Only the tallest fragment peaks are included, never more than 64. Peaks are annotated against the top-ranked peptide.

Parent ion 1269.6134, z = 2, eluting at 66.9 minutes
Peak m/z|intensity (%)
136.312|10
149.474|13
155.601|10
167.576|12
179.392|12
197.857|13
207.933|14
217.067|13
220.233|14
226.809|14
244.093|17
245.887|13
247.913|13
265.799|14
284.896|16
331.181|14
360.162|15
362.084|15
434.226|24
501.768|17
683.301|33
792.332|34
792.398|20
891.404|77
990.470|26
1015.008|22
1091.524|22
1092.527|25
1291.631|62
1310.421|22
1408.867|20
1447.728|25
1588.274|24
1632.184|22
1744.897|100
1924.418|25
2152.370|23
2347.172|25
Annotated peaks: 244.093 = int. DQ, 434.226 = y4, 792.332 = y7, 891.404 = y8, 990.470 = y9, 1091.524 = y10, 1092.527 = y10 isotope, 1291.631 = y12, 1447.728 = b14, 1744.897 = y17
Match: YTQGTDQPLSGVTVTVVDNEDATK
Conf.: good
Mods: none | Formula: C107H172N28O43 | Matched intensity: 46% | Precursor neutral mass: 2537.212 Da | Order not fixed by the main ion series: Y1-Q7, P8-V12, T13-V14, D18-E20, D21-K24

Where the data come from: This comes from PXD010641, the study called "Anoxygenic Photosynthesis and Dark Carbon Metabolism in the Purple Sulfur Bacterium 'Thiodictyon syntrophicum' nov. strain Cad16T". Sampled organism(s): Candidatus Thiodictyon syntrophicum str. Cad16. Recorded for this sample: strain: Cad16T; genome: GCA_002813775.1; material: cells from in situ dialysis bag culture; medium: autotrophic Pfennig's medium II; setting: Lake Cadagno chemocline, in situ. Enzyme: trypsin. Run on Q Exactive, fragmented with HCD.